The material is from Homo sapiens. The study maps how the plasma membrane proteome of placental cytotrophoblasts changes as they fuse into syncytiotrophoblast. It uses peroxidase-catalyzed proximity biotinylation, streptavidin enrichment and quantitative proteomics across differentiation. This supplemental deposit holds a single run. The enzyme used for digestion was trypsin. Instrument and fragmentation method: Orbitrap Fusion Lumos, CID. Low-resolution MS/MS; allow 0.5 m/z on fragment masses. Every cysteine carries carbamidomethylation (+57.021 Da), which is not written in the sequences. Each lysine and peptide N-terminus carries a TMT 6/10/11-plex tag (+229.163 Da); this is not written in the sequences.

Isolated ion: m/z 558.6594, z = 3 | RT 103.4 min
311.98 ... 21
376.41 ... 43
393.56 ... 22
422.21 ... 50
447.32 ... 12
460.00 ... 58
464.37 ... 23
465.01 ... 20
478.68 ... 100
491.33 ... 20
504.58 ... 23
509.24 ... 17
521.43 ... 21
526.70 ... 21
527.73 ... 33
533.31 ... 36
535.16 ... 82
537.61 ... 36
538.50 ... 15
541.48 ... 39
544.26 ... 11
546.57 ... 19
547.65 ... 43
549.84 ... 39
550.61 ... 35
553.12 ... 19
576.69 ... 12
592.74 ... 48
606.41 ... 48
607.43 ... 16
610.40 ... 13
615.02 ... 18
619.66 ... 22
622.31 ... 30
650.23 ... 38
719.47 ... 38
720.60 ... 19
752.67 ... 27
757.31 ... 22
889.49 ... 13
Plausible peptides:
#1 AAIHYGILDDK: 0.99
Calculated monoisotopic mass: 1672.9554 Da
Mass error: +0.6 ppm
Intensity explained: 48%
Bonds covered: 7 of 10
Protein's organism: Homo sapiens
Precursor neutral mass: 1672.956 Da
Stretches of unproven order: A1-H4
Assignments:
311.98 ... 21 <b4²⁺>
376.41 ... 43 <y1>
393.56 ... 22 <b5²⁺>
422.21 ... 50 <b6²⁺>
447.32 ... 12 <unassigned>
460.00 ... 58 <unassigned>
464.37 ... 23 <unassigned>
465.01 ... 20 <unassigned>
478.68 ... 100 <b7²⁺>
491.33 ... 20 <y2>
504.58 ... 23 <unassigned>
509.24 ... 17 <unassigned>
521.43 ... 21 <unassigned>
526.70 ... 21 <unassigned>
527.73 ... 33 <unassigned>
533.31 ... 36 <unassigned>
535.16 ... 82 <b8²⁺>
537.61 ... 36 <unassigned>
538.50 ... 15 <unassigned>
541.48 ... 39 <unassigned>
544.26 ... 11 <unassigned>
546.57 ... 19 <unassigned>
547.65 ... 43 <unassigned>
549.84 ... 39 <unassigned>
550.61 ... 35 <unassigned>
553.12 ... 19 <unassigned>
576.69 ... 12 <unassigned>
592.74 ... 48 <b9²⁺>
606.41 ... 48 <y3>
607.43 ... 16 <y3 isotope>
610.40 ... 13 <unassigned>
615.02 ... 18 <unassigned>
619.66 ... 22 <unassigned>
622.31 ... 30 <b4>
650.23 ... 38 <b10²⁺>
719.47 ... 38 <y4>
720.60 ... 19 <y4 isotope>
752.67 ... 27 <unassigned>
757.31 ... 22 <unassigned>
889.49 ... 13 <y6>